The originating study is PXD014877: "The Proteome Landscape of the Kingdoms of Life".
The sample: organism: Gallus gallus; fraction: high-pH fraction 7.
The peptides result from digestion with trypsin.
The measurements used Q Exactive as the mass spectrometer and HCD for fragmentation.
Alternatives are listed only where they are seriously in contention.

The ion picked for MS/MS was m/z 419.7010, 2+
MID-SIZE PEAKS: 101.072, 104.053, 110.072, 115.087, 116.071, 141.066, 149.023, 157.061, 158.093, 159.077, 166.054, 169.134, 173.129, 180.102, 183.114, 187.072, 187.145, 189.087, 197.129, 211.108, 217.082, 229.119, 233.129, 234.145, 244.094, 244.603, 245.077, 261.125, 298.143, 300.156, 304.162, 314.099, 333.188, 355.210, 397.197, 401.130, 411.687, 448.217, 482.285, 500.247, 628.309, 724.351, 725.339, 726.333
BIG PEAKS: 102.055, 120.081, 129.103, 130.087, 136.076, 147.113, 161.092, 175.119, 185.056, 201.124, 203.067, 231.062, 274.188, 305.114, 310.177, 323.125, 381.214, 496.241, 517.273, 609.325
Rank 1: NDLDFSK
Match confidence: 0.90
Next best: none close
Modified residues: none | Monoisotopic mass: 837.3868 Da | Residues the ladder does not order: none
Peaks accounted for: {"147.113": "y1", "234.145": "y2", "381.214": "y3", "496.241": "y4", "609.325": "y5", "724.351": "y6", "129.103": "y1-H2O", "130.087": "y1-NH3", "120.081": "Imm-F"}